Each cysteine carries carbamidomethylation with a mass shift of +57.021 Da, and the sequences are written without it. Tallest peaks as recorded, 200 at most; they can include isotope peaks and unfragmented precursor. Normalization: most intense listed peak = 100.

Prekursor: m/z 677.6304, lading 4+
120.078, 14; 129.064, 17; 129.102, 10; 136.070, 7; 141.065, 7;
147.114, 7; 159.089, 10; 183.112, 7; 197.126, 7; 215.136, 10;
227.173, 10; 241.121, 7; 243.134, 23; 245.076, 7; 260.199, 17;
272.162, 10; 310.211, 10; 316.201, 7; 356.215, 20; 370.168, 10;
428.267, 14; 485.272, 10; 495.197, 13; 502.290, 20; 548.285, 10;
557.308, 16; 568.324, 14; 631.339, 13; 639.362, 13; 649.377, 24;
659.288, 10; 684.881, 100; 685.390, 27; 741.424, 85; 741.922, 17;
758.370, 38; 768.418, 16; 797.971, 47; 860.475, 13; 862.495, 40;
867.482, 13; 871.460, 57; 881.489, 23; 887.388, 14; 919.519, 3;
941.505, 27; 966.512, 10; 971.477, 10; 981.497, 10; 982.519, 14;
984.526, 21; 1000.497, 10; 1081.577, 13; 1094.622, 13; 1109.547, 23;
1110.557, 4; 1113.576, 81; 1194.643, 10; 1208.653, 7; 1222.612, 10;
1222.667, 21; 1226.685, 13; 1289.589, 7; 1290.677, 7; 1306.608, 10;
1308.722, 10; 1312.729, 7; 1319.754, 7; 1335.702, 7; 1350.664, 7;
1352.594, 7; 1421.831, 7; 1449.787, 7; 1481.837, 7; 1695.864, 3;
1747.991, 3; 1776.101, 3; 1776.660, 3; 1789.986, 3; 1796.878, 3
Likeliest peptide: GAGTDEKVLIEILASRLPNEVNQIK
Estimated confidence: firm, 98%
Modified residues: none
Chemical formula: C118H203N33O39
Calculated monoisotopic mass: 2706.4916 Da
Intensity explained: 61%
Bond coverage: 13 of 24
Precursor neutral mass: 2706.492 Da
Order not fixed by the main ion series: G1-A2, G3-K7, S15-L17, P18-V21, N22-Q23
Identified fragments: y1 147.114, y2 260.199, y4 502.290, y8 941.505, y11++ 649.377, y12++ 684.881, y13 1481.837, y13++ 741.424, y14++ 797.971, y15++ 862.495, y23+++ 860.475, b2 129.064, b7 659.288, b8 758.370, b9 871.460, b10 984.526, b11 1113.576, b12 1226.685, y1-H2O 129.102, y4-NH3 485.272, b10-H2O 966.512, b11-H2O++ 548.285, b12-H2O 1208.653, b21-H2O++ 1094.622, int(LI) 227.173, int(IE) 243.134, int(DE) 245.076, int(LAS) 272.162, int(LIE) 356.215, y13++ isotope 741.922

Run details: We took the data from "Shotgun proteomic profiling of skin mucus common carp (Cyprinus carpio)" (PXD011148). The sample under study is from Cyprinus carpio. Enzyme: trypsin. Instrument used: TripleTOF 5600.